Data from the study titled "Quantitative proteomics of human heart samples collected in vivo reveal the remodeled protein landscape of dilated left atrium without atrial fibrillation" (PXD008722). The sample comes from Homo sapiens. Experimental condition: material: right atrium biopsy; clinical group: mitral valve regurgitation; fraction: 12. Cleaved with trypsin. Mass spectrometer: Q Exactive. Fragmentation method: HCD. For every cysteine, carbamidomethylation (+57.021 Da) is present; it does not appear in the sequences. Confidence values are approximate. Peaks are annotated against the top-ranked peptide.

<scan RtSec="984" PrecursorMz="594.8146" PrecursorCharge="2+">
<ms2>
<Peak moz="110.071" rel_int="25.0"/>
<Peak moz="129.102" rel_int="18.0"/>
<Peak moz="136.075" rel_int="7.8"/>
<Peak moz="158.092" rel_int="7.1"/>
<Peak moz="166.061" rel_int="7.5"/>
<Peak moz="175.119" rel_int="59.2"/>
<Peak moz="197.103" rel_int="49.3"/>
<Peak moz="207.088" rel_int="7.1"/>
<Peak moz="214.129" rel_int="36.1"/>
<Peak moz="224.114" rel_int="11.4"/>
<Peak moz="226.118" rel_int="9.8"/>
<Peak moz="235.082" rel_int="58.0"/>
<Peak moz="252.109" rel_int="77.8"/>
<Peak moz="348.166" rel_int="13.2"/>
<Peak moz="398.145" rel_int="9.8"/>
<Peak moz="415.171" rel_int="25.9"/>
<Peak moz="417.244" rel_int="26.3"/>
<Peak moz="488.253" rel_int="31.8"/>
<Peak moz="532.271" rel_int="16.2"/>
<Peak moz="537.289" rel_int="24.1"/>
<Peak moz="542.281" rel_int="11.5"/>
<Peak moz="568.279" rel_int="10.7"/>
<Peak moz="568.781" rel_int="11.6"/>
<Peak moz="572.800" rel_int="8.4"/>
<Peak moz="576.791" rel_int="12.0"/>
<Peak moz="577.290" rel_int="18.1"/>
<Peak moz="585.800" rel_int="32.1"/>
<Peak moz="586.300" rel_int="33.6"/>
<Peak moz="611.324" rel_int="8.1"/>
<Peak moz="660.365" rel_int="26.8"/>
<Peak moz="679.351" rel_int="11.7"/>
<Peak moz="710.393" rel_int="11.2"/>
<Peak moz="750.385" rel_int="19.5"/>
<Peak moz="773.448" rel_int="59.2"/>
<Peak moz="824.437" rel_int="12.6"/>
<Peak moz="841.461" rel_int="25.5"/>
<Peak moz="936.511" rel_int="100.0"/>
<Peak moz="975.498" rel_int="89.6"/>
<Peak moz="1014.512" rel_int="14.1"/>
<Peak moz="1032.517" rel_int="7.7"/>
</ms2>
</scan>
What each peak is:
y1 175.119
y5 679.351
y6 750.385
y8 975.498
y8 2+ 488.253
b2 214.129
b6 611.324
b7 710.393
b8 824.437
b9 1014.512
y1-NH3 158.092
y2-NH3 348.166
b2-NH3 197.103
prec-NH3 2+ 586.300
int. PQ 226.118
Suggested sequence: GRPQATVNW[Trp->Kynurenin]R (0.90)
Calculated monoisotopic mass: 1187.6160 Da
Precursor error: -1.1 ppm
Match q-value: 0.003
From protein: Titin (TTN, Q8WZ42)
Position in protein: 26347-26356
Species: Homo sapiens
Neutral mass: 1187.615 Da
Residues the ladder does not order: G1-R2, P3-Q4